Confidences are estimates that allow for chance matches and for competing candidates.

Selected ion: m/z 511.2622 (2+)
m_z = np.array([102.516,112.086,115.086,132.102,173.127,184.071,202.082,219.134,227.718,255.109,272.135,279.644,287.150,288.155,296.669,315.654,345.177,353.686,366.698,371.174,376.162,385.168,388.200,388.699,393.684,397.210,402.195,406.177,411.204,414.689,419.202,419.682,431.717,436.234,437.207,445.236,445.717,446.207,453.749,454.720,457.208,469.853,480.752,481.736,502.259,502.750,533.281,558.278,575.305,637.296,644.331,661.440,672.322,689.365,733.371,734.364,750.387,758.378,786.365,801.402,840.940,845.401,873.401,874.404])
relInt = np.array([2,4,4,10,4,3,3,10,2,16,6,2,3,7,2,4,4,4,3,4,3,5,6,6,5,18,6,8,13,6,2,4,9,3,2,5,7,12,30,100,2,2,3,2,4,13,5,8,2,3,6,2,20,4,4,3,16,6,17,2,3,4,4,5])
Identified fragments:
y1	132.102
y2	219.134
y6	750.387
y7²⁺	453.749
b2	272.135
b3	419.202
b4	575.305
b4²⁺	288.155
b5²⁺	345.177
b6²⁺	402.195
b7²⁺	445.717
y6-NH3	733.371
y6-H2O²⁺	366.698
y7-NH3²⁺	445.236
b2-NH3	255.109
b4-NH3	558.278
b4-NH3²⁺	279.644
b5-NH3	672.322
b6-NH3	786.365
b6-NH3²⁺	393.684
b7-NH3	873.401
b7-NH3²⁺	437.207
p-H2O²⁺	502.259
p-NH3²⁺	502.750
internal NS-H2O	184.071
internal NS	202.082
R-NH3 immonium	112.086
b7-NH3 iso1	874.404
Candidates, best first:
1) DRFRNNSL | 99%
Modified residues: none
Formula: C42H68N16O14
Monoisotopic mass: 1020.5101 Da
Precursor mass error: -0.2 ppm
Matched intensity: 45%
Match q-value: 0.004
Organism: Homo sapiens
Measured neutral mass: 1020.510 Da

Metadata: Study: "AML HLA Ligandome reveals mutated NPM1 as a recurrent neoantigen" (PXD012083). The sample analysed here came from Homo sapiens. Sample conditions: material: peripheral blood mononuclear cells; clinical group: acute myeloid leukemia; extract: HLA-bound peptides (immunoprecipitation). These peptides were analyzed without prior protease digestion. MS/MS fragmentation: HCD.